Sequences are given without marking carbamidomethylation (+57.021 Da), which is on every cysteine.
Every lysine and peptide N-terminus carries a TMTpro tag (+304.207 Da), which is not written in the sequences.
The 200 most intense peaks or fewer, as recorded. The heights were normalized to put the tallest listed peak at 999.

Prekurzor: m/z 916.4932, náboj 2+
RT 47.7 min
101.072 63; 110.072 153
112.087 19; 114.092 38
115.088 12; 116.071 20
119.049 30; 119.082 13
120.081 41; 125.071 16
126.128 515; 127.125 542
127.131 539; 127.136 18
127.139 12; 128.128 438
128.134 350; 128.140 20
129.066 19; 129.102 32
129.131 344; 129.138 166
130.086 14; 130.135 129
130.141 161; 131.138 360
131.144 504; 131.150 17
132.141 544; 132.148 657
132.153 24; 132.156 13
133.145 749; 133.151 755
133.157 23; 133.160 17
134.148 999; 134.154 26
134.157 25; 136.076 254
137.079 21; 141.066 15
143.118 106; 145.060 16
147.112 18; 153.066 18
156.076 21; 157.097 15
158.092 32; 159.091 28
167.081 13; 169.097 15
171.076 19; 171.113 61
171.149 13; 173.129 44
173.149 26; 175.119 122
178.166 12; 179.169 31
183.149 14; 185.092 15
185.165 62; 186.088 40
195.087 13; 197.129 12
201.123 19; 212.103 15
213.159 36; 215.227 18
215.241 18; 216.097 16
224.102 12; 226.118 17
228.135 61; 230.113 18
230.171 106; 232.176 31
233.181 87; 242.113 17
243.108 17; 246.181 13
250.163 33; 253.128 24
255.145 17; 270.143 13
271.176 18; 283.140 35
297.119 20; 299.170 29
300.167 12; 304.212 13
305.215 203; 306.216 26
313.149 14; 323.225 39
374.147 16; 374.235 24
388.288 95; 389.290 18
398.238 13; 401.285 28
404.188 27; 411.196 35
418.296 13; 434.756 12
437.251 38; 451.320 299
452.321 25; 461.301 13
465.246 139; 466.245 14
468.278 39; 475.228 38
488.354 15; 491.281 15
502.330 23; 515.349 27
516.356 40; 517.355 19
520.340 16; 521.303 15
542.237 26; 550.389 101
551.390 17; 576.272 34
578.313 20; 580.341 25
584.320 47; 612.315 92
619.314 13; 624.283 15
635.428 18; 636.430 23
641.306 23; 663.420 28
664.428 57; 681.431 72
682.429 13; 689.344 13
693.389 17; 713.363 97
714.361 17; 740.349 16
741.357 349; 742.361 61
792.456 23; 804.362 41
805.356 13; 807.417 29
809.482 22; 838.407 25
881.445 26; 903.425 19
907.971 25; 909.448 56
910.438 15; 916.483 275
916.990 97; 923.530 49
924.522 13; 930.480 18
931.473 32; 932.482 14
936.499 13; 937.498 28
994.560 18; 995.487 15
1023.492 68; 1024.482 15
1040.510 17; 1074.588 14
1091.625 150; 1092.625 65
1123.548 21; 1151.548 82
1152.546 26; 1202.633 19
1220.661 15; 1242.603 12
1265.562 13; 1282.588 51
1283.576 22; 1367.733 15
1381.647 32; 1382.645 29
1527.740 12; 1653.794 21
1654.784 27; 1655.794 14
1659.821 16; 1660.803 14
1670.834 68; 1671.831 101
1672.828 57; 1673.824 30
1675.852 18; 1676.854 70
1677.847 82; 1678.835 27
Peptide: CFEPANQMVK, 0.99
Modifications: only the fixed ones
Chemical formula: C68[13C]14H132N16[15N]4O22S2
Backbone bonds with an ion: 9 of 9
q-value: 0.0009
Observed mass: 1830.972 Da
Residues whose order the peaks leave open: none
Peak labels:
y1 451.320
y2 550.389
y3 681.431
y4 809.482
y5 923.530
y6 994.560
y7 1091.625
y8 1220.661
y9 1367.733
b1 465.246
b2 612.315
b3 741.357
b4 838.407
b5 909.448
b6 1023.492
b7 1151.548
b8 1282.588
b9 1381.647
y3-H2O 663.420
y4-NH3 792.456
y7-NH3 1074.588
b8-NH3 1265.562
a1 437.251
a2 584.320
a3 713.363
a7 1123.548
precursor-NH3 2+ 907.971
precursor 2+ 916.483
PAN internal 283.140
NQM internal 374.147
PANQ internal 411.196
PANQM internal 542.237
PANQMV internal 641.306
Imm-Q 101.072
Imm-F 120.081
tag ion 305.215
reporter ion 126.128
reporter ion 127.125
reporter ion 127.131
reporter ion 127.136
reporter ion 127.139
reporter ion 128.128
reporter ion 128.134
reporter ion 128.140
reporter ion 129.131
reporter ion 129.138
reporter ion 130.135
reporter ion 130.141
reporter ion 131.138
reporter ion 131.144
reporter ion 131.150
reporter ion 132.141
reporter ion 132.148
reporter ion 132.153
reporter ion 133.145
reporter ion 133.151
reporter ion 133.157
reporter ion 134.148
reporter ion 134.154
reporter ion 134.157
tag ion isotope 306.216
y1 isotope 452.321
b1 isotope 466.245
y2 isotope 551.390
y3 isotope 682.429
a3 isotope 714.361
b3 isotope 742.361
precursor 2+ isotope 916.990
y7 isotope 1092.625
b7 isotope 1152.546
b9 isotope 1382.645

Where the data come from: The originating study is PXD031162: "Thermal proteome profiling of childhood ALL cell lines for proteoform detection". Organism(s): Homo sapiens. The sample: material: cells; health: childhood B cell precursor acute lymphoblastic leukemia; extract: soluble protein after heat treatment; fraction: 55. Peptides were produced with trypsin as the protease. Instrument: Q Exactive HF (fragmentation by HCD).